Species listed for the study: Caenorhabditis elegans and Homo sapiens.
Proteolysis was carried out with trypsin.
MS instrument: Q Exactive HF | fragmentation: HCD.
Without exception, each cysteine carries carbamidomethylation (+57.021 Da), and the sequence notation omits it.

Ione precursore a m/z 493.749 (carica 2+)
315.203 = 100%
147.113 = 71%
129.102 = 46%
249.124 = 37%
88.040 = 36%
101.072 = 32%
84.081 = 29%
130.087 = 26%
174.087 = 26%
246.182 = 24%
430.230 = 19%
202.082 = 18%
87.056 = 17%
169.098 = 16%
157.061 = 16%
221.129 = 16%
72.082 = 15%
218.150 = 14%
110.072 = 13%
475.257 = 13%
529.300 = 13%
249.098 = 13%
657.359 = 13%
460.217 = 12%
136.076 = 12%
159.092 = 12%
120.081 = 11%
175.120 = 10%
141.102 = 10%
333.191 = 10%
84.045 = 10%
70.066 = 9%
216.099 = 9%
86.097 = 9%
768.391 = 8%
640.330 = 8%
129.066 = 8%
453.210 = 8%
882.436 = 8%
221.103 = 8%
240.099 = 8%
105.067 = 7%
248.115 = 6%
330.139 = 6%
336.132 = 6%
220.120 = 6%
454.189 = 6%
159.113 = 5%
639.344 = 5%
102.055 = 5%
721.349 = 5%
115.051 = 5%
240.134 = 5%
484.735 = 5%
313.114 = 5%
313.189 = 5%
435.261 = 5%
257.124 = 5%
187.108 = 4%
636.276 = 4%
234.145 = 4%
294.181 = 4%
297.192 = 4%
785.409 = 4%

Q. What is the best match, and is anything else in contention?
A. NSQQVDPAK
Probability correct: 99%

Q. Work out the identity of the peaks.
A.
- 70.066: imm. P
- 72.082: imm. V
- 84.045: imm. Q-17
- 84.081: imm. K-17
- 87.056: a1
- 88.040: imm. D
- 101.072: imm. Q
- 129.102: y1-18
- 130.087: y1-17
- 141.102: PA-28 internal
- 147.113: y1
- 169.098: PA internal
- 174.087: a2
- 202.082: b2
- 216.099: SQ internal
- 218.150: y2
- 257.124: QQ internal
- 297.192: y3-18
- 313.114: b3-17
- 315.203: y3
- 330.139: b3
- 430.230: y4
- 529.300: y5
- 639.344: y6-18
- 640.330: y6-17
- 657.359: y6
- 768.391: y7-17
- 785.409: y7

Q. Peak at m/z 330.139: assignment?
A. Peak m/z 330.139 -> b3: the first 3 residues (NSQ), charge 1+.

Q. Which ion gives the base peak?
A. What appears at m/z 315.203 is y3, namely the last 3 residues (PAK), charge 1+.